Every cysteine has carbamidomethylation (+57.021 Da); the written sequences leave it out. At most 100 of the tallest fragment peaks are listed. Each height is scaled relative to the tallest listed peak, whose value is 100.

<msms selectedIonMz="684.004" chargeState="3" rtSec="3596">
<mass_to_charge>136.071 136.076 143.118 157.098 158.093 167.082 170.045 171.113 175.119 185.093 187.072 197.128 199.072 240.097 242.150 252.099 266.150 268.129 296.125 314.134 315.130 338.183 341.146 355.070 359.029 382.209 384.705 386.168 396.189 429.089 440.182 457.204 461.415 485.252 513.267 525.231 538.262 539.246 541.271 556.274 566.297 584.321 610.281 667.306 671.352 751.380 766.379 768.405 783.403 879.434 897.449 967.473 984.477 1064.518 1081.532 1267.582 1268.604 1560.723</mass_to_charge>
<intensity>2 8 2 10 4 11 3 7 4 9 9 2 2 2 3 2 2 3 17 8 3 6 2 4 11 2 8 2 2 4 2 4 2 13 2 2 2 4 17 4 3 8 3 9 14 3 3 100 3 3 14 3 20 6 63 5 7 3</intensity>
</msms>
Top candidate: VAAENAAGVGEPSEPSVFYR [high]
PTMs: none
Source protein: Titin (Ttn, A2ASS6)
Precursor neutral mass: 2048.990 Da
Residues whose order the peaks leave open: V1-A2, E4-A6, A7-V9, G10-E11
Ion assignments:
  175.119 y1+
  338.183 y2+
  485.252 y3+
  584.321 y4+
  671.352 y5+
  768.405 y6+
  384.705 y6++
  897.449 y7+
  984.477 y8+
  1081.532 y9+
  541.271 y9++
  171.113 b2+
  242.150 b3+
  556.274 b6+
  783.403 b9+
  158.093 y1-NH3+
  751.380 y6-NH3+
  879.434 y7-H2O+
  538.262 b6-H2O+
  539.246 b6-NH3+
  610.281 b7-NH3+
  667.306 b8-NH3+
  766.379 b9-NH3+
  143.118 a2+
  157.098 GV internal
  167.082 PS-H2O internal
  185.093 PS internal
  187.072 GE internal
  296.125 EPS-H2O internal
  314.134 EPS internal
  315.130 AEN internal
  386.168 AAEN internal
  136.076 imm. Y

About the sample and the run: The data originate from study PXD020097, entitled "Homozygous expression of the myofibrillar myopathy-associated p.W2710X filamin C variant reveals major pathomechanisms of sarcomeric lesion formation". Sample organism: Mus musculus. Sample conditions: material: soleus muscle fiber sarcoplasm, laser-microdissected; extract: tryptic digest. Protein digestion was performed with trypsin. Which instrument? Q Exactive.